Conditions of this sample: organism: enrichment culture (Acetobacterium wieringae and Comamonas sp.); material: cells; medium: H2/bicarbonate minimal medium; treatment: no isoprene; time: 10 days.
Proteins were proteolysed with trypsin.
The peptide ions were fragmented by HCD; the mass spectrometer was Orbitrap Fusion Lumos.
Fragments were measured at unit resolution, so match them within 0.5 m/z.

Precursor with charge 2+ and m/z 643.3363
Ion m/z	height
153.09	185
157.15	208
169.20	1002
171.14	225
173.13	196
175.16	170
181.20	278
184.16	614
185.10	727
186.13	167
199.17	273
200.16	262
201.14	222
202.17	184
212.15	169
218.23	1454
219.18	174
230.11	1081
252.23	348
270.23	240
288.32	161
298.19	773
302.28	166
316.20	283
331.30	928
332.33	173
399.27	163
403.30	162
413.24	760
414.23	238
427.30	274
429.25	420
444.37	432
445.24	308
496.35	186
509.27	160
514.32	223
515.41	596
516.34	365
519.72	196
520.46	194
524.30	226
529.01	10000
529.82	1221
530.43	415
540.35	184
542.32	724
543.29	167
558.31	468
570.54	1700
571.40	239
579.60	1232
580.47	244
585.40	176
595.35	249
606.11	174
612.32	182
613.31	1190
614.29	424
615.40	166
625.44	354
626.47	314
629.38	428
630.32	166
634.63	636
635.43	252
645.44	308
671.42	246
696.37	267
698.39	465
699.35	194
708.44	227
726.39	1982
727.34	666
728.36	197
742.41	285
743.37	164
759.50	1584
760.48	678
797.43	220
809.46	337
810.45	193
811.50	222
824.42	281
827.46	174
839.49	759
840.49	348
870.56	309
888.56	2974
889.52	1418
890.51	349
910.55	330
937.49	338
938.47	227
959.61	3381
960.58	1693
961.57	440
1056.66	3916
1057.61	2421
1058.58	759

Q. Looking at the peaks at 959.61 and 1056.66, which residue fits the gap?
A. That is a gap of 97.05, so it matches proline (P) (residue mass 97.05).

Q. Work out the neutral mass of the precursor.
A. A neutral mass of 1284.658 Da follows from (m/z − 1.00728) × 2.

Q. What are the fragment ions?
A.
218.23 y2 +AK
331.30 y3 +I
444.37 y4 +L
515.41 y5 +A
759.50 y7 +DE
888.56 y8 +E
959.61 y9 +A
1056.66 y10 +P
529.01 y10^2
579.60 y11^2 +T
230.11 b3 +GAT
870.56 y8-H2O
570.54 y11-H2O^2
824.42 b9-H2O
937.49 b10-H2O
760.48 y7 isotope
889.52 y8 isotope
938.47 b10-H2O isotope
960.58 y9 isotope
1057.61 y10 isotope

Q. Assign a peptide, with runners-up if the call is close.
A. GATPAEDEALIAK, probability 99%

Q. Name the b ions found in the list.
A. b3.